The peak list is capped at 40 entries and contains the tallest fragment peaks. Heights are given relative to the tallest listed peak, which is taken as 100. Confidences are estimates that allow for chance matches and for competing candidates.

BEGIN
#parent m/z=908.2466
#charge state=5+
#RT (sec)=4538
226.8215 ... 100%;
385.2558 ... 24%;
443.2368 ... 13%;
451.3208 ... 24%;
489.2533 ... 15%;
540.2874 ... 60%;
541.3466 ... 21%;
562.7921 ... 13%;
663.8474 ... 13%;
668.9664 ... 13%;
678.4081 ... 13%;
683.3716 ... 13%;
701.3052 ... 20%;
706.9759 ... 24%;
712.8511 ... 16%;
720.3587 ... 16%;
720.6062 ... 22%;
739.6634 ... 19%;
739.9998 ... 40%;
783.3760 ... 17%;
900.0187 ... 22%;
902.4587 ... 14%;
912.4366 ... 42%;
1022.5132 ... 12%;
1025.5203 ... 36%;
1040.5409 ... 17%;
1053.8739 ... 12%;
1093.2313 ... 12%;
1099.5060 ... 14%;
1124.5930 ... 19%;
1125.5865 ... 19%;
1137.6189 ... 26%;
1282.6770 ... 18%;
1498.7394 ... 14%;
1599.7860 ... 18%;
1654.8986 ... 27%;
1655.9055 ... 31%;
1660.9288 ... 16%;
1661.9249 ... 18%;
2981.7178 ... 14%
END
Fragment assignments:
m/z 443.2368: y(4)
m/z 540.2874: y(5)
m/z 783.3760: y(7)
m/z 1099.5060: y(10)
m/z 489.2533: b(6)++
m/z 562.7921: b(7)++
m/z 712.8511: b(9)++
m/z 739.6634: b(16)+++
m/z 739.9998: b(16)+++ 13C
Matches:
#1 [TMTpro]-TREGNDFYHEM[Oxidation]TDSNVIDK[TMTpro]VSLVYGQMNEPPGNR: 55%
#2 none of these: 45%
Neutral mass: 4536.197 Da

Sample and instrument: The digesting enzyme was trypsin. What were the spectra measured on? Orbitrap Fusion Lumos.